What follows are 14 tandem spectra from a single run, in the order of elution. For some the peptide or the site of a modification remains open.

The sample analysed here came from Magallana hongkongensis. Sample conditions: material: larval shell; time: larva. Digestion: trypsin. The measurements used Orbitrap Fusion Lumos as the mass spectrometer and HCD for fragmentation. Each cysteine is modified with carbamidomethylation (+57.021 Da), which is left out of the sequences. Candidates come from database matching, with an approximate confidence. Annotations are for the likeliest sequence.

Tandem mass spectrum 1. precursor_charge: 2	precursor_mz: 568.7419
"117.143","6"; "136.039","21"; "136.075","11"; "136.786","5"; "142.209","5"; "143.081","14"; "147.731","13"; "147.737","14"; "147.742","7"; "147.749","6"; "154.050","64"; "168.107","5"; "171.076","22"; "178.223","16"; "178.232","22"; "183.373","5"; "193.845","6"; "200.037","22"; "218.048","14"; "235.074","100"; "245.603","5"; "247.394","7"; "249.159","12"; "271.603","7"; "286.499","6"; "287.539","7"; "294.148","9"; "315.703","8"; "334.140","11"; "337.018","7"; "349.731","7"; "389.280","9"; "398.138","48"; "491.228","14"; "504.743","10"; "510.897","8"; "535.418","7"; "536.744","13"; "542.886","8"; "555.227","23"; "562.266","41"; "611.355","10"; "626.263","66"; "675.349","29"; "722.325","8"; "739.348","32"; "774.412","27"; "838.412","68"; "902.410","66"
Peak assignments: 555.227 -> y4, 626.263 -> y5 +A, 739.348 -> y6 +I, 902.410 -> y7 +Y, 235.074 -> b2 +SM[+15.9949], 398.138 -> b3 +Y, 722.325 -> y6-NH3, 171.076 -> b2-CH4SO, 334.140 -> b3-CH4SO, 536.744 -> precursor-CH4SO^2, 136.075 -> Imm-Y
First choice: SM[+15.9949]YIANM[+31.9898]MK
Confidence: 45%
Also possible: SM[+15.9949]YIANMM[+31.9898]K - 45%

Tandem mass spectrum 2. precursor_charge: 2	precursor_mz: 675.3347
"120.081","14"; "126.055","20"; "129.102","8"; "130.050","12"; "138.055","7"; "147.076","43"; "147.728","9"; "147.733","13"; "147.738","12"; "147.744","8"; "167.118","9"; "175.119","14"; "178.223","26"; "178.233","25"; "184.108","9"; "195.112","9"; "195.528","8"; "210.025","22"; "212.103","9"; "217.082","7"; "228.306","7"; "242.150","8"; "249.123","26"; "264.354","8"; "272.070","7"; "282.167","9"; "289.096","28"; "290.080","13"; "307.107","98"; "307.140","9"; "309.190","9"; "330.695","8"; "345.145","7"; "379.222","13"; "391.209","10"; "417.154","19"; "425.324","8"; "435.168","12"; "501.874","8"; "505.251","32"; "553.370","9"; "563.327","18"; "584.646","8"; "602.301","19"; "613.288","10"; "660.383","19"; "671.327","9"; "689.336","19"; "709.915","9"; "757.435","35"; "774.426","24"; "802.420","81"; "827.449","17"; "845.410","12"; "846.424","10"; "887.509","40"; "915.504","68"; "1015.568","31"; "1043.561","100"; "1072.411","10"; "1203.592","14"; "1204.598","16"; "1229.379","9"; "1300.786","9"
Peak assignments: 147.076 -> y1 +Q, 307.107 -> y2 +C, 435.168 -> y3 +Q, 845.410 -> y7, 391.209 -> b3 +RYA, 505.251 -> b4 +N, 602.301 -> b5 +P, 689.336 -> b6 +S, 802.420 -> b7 +L, 915.504 -> b8 +L, 1043.561 -> b9 +Q, 1203.592 -> b10 +C, 130.050 -> y1-NH3, 289.096 -> y2-H2O, 290.080 -> y2-NH3, 417.154 -> y3-H2O, 671.327 -> b6-H2O, 774.426 -> a7, 887.509 -> a8, 1015.568 -> a9, 184.108 -> int(NP-CO), 212.103 -> int(NP), 242.150 -> int(LQ), 1204.598 -> b10 M+1
First choice: RYANPSLLQCQ
Confidence: 99%
Also possible: none

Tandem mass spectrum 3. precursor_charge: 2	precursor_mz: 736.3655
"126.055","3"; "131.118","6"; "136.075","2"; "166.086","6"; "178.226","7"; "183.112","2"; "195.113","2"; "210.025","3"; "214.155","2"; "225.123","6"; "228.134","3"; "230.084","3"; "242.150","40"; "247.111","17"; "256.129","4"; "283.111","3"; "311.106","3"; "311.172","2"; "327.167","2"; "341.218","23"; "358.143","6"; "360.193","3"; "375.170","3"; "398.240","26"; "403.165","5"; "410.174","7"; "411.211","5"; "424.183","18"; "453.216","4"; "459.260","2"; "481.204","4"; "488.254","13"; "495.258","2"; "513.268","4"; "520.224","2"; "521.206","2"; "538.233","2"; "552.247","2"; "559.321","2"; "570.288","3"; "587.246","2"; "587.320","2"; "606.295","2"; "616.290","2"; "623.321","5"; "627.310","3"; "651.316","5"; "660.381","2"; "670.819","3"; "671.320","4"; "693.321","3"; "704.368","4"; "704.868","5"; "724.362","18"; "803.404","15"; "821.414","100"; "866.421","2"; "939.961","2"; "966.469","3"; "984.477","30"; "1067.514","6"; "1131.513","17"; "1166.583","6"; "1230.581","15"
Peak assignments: 398.240 -> y4, 513.268 -> y5 +N[+0.9840], 570.288 -> y6 +G, 627.310 -> y7 +G, 724.362 -> y8 +P, 821.414 -> y9 +P, 411.211 -> y9^2, 984.477 -> y10 +Y, 1230.581 -> y12 +VM[+15.9949], 242.150 -> b2 +IQ, 341.218 -> b3 +V, 488.254 -> b4 +M[+15.9949], 651.316 -> b5 +Y, 1131.513 -> b11, 1067.514 -> y11-CH4SO, 1166.583 -> y12-CH4SO, 225.123 -> b2-NH3, 587.320 -> b5-CH4SO, 214.155 -> a2, 623.321 -> a5, 704.368 -> precursor-CH4SO^2, 195.113 -> int(PP), 228.134 -> int(QV), 247.111 -> int(VM[+15.9949]), 283.111 -> int(M[+15.9949]Y-CO), 311.106 -> int(M[+15.9949]Y), 375.170 -> int(QVM[+15.9949]), 410.174 -> int(VM[+15.9949]Y), 424.183 -> int(PPGGN[+0.9840]), 481.204 -> int(PPGGN[+0.9840]G), 538.233 -> int(QVM[+15.9949]Y), 136.075 -> Imm-Y, 704.868 -> precursor-CH4SO^2 M+1
First choice: IQVM[+15.9949]YPPGGN[+0.9840]GPPK
Confidence: 99%
Also possible: none

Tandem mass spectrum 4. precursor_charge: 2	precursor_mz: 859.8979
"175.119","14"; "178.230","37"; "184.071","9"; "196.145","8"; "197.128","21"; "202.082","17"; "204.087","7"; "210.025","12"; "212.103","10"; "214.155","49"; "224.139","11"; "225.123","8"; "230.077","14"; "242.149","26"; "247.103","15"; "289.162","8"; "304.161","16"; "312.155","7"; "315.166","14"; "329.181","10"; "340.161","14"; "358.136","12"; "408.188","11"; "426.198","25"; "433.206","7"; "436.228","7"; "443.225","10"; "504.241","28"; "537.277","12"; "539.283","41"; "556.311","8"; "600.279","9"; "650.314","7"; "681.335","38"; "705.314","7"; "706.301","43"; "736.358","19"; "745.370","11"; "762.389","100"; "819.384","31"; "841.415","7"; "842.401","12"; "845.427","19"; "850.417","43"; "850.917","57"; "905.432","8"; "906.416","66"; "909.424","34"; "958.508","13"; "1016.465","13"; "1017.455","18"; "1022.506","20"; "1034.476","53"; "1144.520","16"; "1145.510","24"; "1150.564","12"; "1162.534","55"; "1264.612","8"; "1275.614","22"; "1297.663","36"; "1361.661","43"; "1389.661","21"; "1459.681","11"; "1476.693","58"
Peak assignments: 175.119 -> y1 +R, 289.162 -> y2 +N, 436.228 -> y3 +F, 537.277 -> y4 +T, 762.389 -> y6 +PQ, 909.424 -> y7 +M[+15.9949], 1022.506 -> y8 +L, 1150.564 -> y9 +Q, 1264.612 -> y10 +N, 1361.661 -> y11 +P, 681.335 -> y11^2, 745.370 -> y12^2 +Q, 230.077 -> b2 +NN[+0.9840], 358.136 -> b3 +Q, 845.427 -> y7-CH4SO, 958.508 -> y8-CH4SO, 1297.663 -> y11-CH4SO, 736.358 -> y12-H2O^2, 202.082 -> a2, 340.161 -> int(QPN), 600.279 -> int(PNQLM[+15.9949])
First choice: NN[+0.9840]QPNQLM[+15.9949]PQTFNR
Confidence: 60%
Also possible: N[+0.9840]NQPNQLM[+15.9949]PQTFNR - 40%

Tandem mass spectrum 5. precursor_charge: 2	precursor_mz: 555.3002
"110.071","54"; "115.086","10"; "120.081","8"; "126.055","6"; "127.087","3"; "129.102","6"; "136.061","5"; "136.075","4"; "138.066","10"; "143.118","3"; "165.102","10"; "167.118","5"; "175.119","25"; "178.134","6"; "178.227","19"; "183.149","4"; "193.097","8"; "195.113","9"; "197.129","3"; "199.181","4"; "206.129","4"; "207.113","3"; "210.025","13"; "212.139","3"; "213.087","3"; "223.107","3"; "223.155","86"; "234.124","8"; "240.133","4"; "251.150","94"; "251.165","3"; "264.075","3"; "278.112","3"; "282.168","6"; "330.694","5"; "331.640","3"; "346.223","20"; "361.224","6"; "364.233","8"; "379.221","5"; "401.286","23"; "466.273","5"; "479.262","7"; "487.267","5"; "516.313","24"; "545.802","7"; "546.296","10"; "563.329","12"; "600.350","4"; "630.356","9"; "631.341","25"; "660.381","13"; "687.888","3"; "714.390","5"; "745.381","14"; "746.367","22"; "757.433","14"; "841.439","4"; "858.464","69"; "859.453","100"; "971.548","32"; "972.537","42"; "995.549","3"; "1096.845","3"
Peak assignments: 175.119 -> y1 +R, 401.286 -> y3 +LI, 516.313 -> y4 +D, 631.341 -> y5 +N[+0.9840], 746.367 -> y6 +D, 859.453 -> y7 +L, 972.537 -> y8 +L, 251.150 -> b2 +HL, 364.233 -> b3 +L, 479.262 -> b4 +D, 240.133 -> b4^2, 841.439 -> y7-H2O, 346.223 -> b3-H2O, 223.155 -> a2, 546.296 -> precursor-H2O^2, 110.071 -> Imm-H
First choice: HLLDN[+0.9840]DLIR
Confidence: 99%
Also possible: none

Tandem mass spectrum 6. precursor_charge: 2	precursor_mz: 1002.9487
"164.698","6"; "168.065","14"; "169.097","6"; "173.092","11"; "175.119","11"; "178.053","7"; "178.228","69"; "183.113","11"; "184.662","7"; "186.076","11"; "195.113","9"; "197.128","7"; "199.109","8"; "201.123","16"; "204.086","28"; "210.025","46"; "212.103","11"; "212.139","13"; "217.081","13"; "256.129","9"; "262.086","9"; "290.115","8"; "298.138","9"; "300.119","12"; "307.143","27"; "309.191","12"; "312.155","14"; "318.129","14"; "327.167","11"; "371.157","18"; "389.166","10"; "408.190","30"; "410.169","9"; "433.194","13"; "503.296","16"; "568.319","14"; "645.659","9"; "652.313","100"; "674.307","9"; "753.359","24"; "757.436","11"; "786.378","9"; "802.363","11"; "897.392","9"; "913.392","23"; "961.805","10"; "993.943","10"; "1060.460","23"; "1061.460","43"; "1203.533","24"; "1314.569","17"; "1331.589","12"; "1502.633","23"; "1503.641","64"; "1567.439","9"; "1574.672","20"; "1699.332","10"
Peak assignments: 307.143 -> y2 +CK, 408.190 -> y3 +T, 652.313 -> y5 +PF, 753.359 -> y6 +T, 913.392 -> y7 +C, 1060.460 -> y8 +F, 201.123 -> b2 +IS, 290.115 -> y2-NH3, 183.113 -> b2-H2O, 298.138 -> b3-H2O, 993.943 -> precursor-NH3^2, 1061.460 -> y8 M+1
First choice: ISDTAGDQRFCTPFTCK via the M+1 peak
Confidence: 90%
Also possible: none

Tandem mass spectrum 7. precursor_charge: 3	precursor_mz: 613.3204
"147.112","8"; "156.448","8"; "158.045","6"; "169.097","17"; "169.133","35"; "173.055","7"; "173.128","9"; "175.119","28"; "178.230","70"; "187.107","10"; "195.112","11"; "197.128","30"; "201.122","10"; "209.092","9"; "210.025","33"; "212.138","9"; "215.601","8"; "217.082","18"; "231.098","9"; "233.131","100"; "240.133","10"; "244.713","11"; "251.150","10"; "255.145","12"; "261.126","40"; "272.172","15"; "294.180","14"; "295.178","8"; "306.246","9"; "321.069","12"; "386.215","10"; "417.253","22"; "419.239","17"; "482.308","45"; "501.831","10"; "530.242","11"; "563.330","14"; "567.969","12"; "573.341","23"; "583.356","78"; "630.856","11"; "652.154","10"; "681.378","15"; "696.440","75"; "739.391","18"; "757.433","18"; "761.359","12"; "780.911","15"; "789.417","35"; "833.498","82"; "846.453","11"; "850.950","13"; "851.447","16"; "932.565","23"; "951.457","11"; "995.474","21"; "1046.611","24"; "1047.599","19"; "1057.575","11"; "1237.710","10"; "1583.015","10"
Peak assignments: 175.119 -> y1 +R, 272.172 -> y2 +P, 482.308 -> y4 +PL, 583.356 -> y5 +T, 696.440 -> y6 +I, 833.498 -> y7 +H, 417.253 -> y7^2, 932.565 -> y8 +V, 1046.611 -> y9 +N, 573.341 -> y10^2 +V, 630.856 -> y11^2 +D, 681.378 -> y12^2 +T, 789.417 -> y14^2 +TN[+0.9840], 261.126 -> b2 +M[+15.9949]L, 255.145 -> y2-NH3, 780.911 -> y14-NH3^2, 197.128 -> b2-CH4SO, 233.131 -> a2, 217.082 -> int(TN[+0.9840]), 251.150 -> int(HI)
First choice: M[+15.9949]LTN[+0.9840]TDVNVHITPLPR
Confidence: 90%
Also possible: none

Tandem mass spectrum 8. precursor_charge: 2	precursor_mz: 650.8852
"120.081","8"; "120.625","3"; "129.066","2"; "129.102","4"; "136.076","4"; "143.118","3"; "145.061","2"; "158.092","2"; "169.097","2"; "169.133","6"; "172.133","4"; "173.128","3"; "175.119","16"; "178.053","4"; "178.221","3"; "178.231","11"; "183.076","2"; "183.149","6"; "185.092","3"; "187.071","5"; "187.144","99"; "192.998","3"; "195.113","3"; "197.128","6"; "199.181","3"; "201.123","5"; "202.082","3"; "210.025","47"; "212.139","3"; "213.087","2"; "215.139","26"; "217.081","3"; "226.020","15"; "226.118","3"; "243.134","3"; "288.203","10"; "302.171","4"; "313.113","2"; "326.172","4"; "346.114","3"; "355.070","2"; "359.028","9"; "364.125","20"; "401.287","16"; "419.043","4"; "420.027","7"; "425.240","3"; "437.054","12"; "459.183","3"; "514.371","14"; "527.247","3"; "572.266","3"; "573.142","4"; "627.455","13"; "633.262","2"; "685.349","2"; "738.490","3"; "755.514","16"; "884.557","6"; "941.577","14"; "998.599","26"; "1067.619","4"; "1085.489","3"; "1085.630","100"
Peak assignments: 175.119 -> y1 +R, 288.203 -> y2 +L, 401.287 -> y3 +L, 755.514 -> y6 +ILQ, 998.599 -> y8 +QD, 201.123 -> b2 +LS, 302.171 -> b3 +T, 158.092 -> y1-NH3, 738.490 -> y6-NH3, 527.247 -> b5-H2O, 173.128 -> a2
First choice: LSTQDILQLLR via the M+1 peak
Confidence: 95%
Also possible: none

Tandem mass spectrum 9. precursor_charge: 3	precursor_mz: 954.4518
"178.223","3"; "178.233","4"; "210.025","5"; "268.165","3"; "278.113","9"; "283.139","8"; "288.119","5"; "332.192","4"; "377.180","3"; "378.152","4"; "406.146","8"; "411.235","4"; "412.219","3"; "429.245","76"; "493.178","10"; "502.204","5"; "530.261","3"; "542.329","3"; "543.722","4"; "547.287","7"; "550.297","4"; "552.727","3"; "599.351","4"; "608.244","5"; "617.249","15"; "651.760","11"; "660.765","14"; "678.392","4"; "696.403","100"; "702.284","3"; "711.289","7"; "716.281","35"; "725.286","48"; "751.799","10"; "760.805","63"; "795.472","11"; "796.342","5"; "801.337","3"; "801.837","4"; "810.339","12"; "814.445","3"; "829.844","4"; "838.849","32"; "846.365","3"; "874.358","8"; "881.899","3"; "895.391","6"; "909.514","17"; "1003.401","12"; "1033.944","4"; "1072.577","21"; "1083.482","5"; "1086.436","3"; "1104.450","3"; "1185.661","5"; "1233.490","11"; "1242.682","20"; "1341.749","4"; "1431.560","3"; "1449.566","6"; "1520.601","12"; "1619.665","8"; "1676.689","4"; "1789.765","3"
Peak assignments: 332.192 -> y3 +GQK, 429.245 -> y4 +P, 542.329 -> y5 +L, 599.351 -> y6 +G, 696.403 -> y7 +P, 795.472 -> y8 +V, 909.514 -> y9 +N, 1072.577 -> y10 +Y, 1185.661 -> y11 +L, 1242.682 -> y12 +G, 1341.749 -> y13 +V, 406.146 -> b4, 493.178 -> b5 +S, 874.358 -> b8 +PHF, 1003.401 -> b9 +E, 502.204 -> b9^2, 1104.450 -> b10 +T, 552.727 -> b10^2, 1233.490 -> b11 +E, 617.249 -> b11^2, 660.765 -> b12^2 +S, 1449.566 -> b13 +E, 725.286 -> b13^2, 1520.601 -> b14 +A, 760.805 -> b14^2, 1619.665 -> b15 +V, 810.339 -> b15^2, 1676.689 -> b16 +G, 838.849 -> b16^2, 1789.765 -> b17 +L, 895.391 -> b17^2, 1033.944 -> b19^2 +YN, 1083.482 -> b20^2 +V, 411.235 -> y4-H2O, 412.219 -> y4-NH3, 1086.436 -> b10-H2O, 543.722 -> b10-H2O^2, 608.244 -> b11-H2O^2, 651.760 -> b12-H2O^2, 1431.560 -> b13-H2O, 716.281 -> b13-H2O^2, 751.799 -> b14-H2O^2, 801.337 -> b15-H2O^2, 829.844 -> b16-H2O^2, 378.152 -> a4, 846.365 -> a8, 268.165 -> int(PGL), 278.113 -> int(YN), 283.139 -> int(PGQ), 288.119 -> int(SEA), 377.180 -> int(YNV), 550.297 -> int(PGLPGQ), 801.837 -> b15-H2O^2 M+1
First choice: N[-17.0265]NGHSPHFETESEAVGLYNVPGLPGQK
Confidence: 35%
Also possible: NN[-17.0265]GHSPHFETESEAVGLYNVPGLPGQK - 35%

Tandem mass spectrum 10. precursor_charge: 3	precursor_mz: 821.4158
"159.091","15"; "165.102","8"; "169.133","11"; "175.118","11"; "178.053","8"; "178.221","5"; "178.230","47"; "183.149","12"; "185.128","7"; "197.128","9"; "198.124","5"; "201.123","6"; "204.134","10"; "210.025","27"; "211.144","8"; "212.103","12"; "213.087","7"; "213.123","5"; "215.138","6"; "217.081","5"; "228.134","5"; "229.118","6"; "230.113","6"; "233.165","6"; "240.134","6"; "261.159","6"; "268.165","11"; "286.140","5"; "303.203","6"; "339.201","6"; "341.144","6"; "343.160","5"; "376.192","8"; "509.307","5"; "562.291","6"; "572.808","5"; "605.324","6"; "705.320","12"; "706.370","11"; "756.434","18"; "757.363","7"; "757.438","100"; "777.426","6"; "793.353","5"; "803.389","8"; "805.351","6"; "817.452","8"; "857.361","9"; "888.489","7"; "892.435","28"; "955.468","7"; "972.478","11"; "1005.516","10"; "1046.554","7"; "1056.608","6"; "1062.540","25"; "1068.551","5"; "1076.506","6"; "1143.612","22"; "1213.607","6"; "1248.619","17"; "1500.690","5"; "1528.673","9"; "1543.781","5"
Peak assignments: 204.134 -> y2 +GK, 303.203 -> y3 +V, 605.324 -> y6 +STN, 706.370 -> y7 +T, 892.435 -> y9 +AD, 1005.516 -> y10 +I, 1062.540 -> y11 +G, 1248.619 -> y12 +W, 230.113 -> b3 +GTA, 705.320 -> b7, 972.478 -> b10 +PVA, 1213.607 -> b12 +LQ, 803.389 -> y8-H2O, 1543.781 -> y15-NH3, 212.103 -> b3-H2O, 341.144 -> b4-H2O, 268.165 -> int(APV), 339.201 -> int(APVA), 509.307 -> int(PVALQ), 159.091 -> Imm-W
First choice: GTAEFQAPVALQWGIADTSTNVGK via the M+1 peak
Confidence: 90%
Also possible: none

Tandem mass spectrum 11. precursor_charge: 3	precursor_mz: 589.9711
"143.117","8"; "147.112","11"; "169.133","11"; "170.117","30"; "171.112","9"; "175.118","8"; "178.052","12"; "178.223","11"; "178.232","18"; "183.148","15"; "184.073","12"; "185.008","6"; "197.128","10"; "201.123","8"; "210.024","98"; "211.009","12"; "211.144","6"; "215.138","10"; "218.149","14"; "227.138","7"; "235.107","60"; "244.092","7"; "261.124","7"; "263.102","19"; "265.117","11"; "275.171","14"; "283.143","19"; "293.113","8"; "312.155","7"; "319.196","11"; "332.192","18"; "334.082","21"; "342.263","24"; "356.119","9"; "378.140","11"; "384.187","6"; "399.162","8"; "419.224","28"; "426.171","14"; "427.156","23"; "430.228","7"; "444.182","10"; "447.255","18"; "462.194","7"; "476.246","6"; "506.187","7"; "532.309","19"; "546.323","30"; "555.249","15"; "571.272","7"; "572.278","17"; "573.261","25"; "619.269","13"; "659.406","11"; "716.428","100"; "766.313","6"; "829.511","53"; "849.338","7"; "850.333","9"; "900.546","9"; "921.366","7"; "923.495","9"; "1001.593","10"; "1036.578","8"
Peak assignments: 147.112 -> y1 +K, 218.149 -> y2 +A, 319.196 -> y3 +T, 447.255 -> y4 +Q, 546.323 -> y5 +V, 659.406 -> y6 +L, 716.428 -> y7 +G, 829.511 -> y8 +L, 900.546 -> y9 +A, 1001.593 -> y10 +T, 263.102 -> b2 +DF, 506.187 -> b4 +EN, 619.269 -> b5 +L, 201.123 -> y2-NH3, 430.228 -> y4-NH3, 849.338 -> b7-H2O, 850.333 -> b7-NH3, 921.366 -> b8-NH3, 235.107 -> a2
First choice: DFENLM[+15.9949]TALGLVQTAK via the M+1 peak
Confidence: 99%
Also possible: none

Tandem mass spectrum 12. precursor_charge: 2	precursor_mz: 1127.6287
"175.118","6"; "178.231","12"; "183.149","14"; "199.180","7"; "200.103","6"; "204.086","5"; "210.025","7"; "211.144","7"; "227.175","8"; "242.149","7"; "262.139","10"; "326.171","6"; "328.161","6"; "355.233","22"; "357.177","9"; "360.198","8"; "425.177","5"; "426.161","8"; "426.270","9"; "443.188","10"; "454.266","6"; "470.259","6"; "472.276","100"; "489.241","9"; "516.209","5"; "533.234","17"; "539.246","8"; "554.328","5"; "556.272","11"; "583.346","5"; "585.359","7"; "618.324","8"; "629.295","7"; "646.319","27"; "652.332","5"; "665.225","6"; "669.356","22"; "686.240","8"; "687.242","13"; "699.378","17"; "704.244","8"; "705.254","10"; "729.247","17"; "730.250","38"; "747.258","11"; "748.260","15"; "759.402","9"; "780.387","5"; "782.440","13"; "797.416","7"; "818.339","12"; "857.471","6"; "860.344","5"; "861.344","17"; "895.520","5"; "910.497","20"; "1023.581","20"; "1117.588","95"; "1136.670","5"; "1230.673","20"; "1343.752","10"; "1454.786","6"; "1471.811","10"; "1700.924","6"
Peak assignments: 262.139 -> y2 +DK, 472.276 -> y4 +PL, 585.359 -> y5 +I, 857.471 -> y8 +SNA, 1117.588 -> y10 +PY, 1230.673 -> y11 +I, 1343.752 -> y12 +L, 1471.811 -> y13 +Q, 227.175 -> b2 +II, 355.233 -> b3 +Q, 426.270 -> b4 +A, 554.328 -> b5 +Q, 669.356 -> b6 +D, 782.440 -> b7 +I, 910.497 -> b8 +Q, 1023.581 -> b9 +L, 1136.670 -> b10 +I, 454.266 -> y4-H2O, 1454.786 -> y13-NH3, 652.332 -> b6-NH3, 199.180 -> a2, 183.149 -> int(IP-CO), 200.103 -> int(QA), 211.144 -> int(IP), 242.149 -> int(IQ), 326.171 -> int(PLD), 328.161 -> int(QAQ), 357.177 -> int(QDI), 443.188 -> int(QAQD), 470.259 -> int(DIQL), 533.234 -> int(PYSNA), 646.319 -> int(PYSNAI)
First choice: IIQAQDIQLIPYSNAIPLDK via the M+1 peak
Confidence: 99%
Also possible: none

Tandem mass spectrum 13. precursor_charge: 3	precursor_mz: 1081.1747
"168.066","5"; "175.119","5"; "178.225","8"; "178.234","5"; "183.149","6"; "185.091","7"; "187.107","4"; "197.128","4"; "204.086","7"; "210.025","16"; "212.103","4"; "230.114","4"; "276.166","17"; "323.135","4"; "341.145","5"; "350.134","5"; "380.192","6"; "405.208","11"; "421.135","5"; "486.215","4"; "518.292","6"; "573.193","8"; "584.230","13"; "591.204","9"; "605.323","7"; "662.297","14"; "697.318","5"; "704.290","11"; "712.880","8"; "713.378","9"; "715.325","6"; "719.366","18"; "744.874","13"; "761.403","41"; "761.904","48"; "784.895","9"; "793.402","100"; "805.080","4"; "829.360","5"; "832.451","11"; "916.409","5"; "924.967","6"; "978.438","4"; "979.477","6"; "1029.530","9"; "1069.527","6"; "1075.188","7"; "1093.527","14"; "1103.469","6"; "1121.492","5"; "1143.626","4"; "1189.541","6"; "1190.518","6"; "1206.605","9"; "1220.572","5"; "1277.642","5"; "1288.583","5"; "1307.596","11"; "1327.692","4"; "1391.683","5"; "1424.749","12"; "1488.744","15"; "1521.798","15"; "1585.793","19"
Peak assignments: 175.119 -> y1 +R, 276.166 -> y2 +T, 405.208 -> y3 +E, 518.292 -> y4 +I, 605.323 -> y5 +S, 719.366 -> y6 +N, 832.451 -> y7 +I, 979.477 -> y8 +M[+15.9949], 1093.527 -> y9 +N, 1206.605 -> y10 +L, 1277.642 -> y11 +A, 1391.683 -> y13 +GG, 1488.744 -> y14 +P, 744.874 -> y14^2, 1585.793 -> y15 +P, 793.402 -> y15^2, 715.325 -> b6, 829.360 -> b7 +N, 916.409 -> b8 +S, 1029.530 -> y9-CH4SO, 1327.692 -> y13-CH4SO, 1424.749 -> y14-CH4SO, 712.880 -> y14-CH4SO^2, 1521.798 -> y15-CH4SO, 761.403 -> y15-CH4SO^2, 784.895 -> y15-NH3^2, 341.145 -> b3-H2O, 584.230 -> b5-H2O, 697.318 -> b6-H2O, 1103.469 -> b10-NH3, 1288.583 -> b12-H2O, 187.107 -> int(SV), 212.103 -> int(PGG), 230.114 -> int(TQ), 350.134 -> int(FSD), 380.192 -> int(PPGGA), 713.378 -> y14-CH4SO^2 M+1, 761.904 -> y15-CH4SO^2 M+1
First choice: ETQQDLNSGFSVFSDPPGGALNM[+15.9949]INSIETR via the M+1 peak
Confidence: 99%
Also possible: none

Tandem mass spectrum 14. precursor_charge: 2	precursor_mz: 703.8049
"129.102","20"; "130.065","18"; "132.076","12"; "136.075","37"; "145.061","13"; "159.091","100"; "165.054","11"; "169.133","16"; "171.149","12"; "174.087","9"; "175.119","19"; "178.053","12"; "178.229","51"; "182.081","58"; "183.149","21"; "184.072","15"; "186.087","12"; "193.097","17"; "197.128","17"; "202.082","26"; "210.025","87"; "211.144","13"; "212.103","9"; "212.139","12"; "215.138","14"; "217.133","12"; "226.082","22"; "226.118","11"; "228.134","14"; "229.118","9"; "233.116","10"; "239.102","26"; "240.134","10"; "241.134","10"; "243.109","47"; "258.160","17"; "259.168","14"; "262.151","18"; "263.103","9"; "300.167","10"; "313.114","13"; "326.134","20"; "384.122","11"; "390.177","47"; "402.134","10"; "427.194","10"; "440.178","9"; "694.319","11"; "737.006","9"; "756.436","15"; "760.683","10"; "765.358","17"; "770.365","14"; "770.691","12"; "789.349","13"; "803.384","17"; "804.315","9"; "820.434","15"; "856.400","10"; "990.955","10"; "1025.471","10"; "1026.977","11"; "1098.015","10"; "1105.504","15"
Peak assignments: 182.081 -> y1 +Y, 239.102 -> y2 +G, 326.134 -> y3 +S, 440.178 -> y4 +N, 243.109 -> b2 +NQ, 390.177 -> b3 +F, 765.358 -> b6 +IDF, 226.082 -> b2-NH3, 136.075 -> Imm-Y
First choice: NQFIDFMANSGY
Confidence: 99%
Also possible: none